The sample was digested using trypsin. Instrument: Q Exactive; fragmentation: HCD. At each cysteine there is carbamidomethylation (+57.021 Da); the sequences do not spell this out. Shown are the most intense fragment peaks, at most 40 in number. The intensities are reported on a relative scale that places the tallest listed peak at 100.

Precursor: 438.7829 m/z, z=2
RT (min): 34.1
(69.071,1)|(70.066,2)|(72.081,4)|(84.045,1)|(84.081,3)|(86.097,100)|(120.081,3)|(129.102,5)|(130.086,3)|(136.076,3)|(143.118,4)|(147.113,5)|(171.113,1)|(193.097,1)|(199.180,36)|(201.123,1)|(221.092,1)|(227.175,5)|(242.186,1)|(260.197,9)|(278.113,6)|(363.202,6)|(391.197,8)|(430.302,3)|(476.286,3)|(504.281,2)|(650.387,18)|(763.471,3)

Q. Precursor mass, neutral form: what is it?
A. 875.551 Da, i.e. (m/z − 1.00728) × 2.

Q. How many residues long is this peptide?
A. Number of residues: 8.

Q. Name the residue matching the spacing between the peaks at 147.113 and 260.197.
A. Gap 113.084: leucine or isoleucine (L/I), residue mass 113.084.

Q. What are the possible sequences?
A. {"LIGYGIIK": "98%"}

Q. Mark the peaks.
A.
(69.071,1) ?|(70.066,2) ?|(72.081,4) ?|(84.045,1) ?|(84.081,3) Imm-K-NH3|(86.097,100) Imm-L/I|(120.081,3) ?|(129.102,5) y1-H2O|(130.086,3) y1-NH3|(136.076,3) Imm-Y|(143.118,4) internal-IG-CO|(147.113,5) y1|(171.113,1) internal-IG|(193.097,1) internal-GY-CO|(199.180,36) a2|(201.123,1) ?|(221.092,1) internal-GY|(227.175,5) b2|(242.186,1) y2-H2O|(260.197,9) y2|(278.113,6) internal-GYG|(363.202,6) ?|(391.197,8) internal-IGYG|(430.302,3) y4|(476.286,3) a5|(504.281,2) b5|(650.387,18) y6|(763.471,3) y7